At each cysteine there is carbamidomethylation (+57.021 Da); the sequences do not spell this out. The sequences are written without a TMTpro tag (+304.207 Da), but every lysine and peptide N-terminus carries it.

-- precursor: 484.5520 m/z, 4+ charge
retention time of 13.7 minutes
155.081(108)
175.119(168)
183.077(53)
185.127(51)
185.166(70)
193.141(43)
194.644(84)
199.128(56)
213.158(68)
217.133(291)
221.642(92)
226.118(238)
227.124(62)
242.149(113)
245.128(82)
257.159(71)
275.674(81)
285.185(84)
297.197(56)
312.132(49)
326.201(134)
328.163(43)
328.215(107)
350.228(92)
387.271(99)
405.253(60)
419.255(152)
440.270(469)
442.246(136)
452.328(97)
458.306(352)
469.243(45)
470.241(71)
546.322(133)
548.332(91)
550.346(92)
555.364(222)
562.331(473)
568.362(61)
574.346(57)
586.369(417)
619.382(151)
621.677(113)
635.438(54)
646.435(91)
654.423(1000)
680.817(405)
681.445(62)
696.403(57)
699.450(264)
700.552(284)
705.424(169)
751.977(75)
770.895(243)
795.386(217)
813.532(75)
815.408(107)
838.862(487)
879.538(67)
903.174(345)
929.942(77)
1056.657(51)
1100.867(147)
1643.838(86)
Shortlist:
#1 HLVPGAPFLLQALVR (0.99)
Mass error: -0.1 ppm
Explained intensity: 42%
Bond coverage: 10 of 14
Precursor neutral mass: 1934.179 Da
Residues whose order the peaks leave open: P4-A6, P7-F8, L13-V14
Annotation:
b3: 654.423
b8++: 562.331
b6++: 440.270
y5: 586.369
y4: 458.306
y6: 699.450
int. PGA: 226.118
b2: 555.364
y1: 175.119
y3: 387.271
y6++: 350.228
b1++: 221.642
int. PGAPF: 470.241
y2-NH3: 257.159
b6: 879.538
y9: 1056.657

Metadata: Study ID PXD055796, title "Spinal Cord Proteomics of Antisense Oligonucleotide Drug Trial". Sample from Homo sapiens. Post-mortem spinal cord tissue from C9orf72 ALS patients treated with the antisense oligonucleotide BIIB078, untreated C9orf72 ALS cases and controls was profiled by global proteomics to assess target engagement and proteome changes. Samples were TMT-multiplexed in two batches, each fractionated offline by high-pH reversed-phase chromatography. The sample: run type: fraction series; material: spinal cord tissue; extract: high-pH reversed-phase peptide fraction; fraction: 56. The protease here was trypsin. Which instrument and fragmentation? Orbitrap Astral and HCD.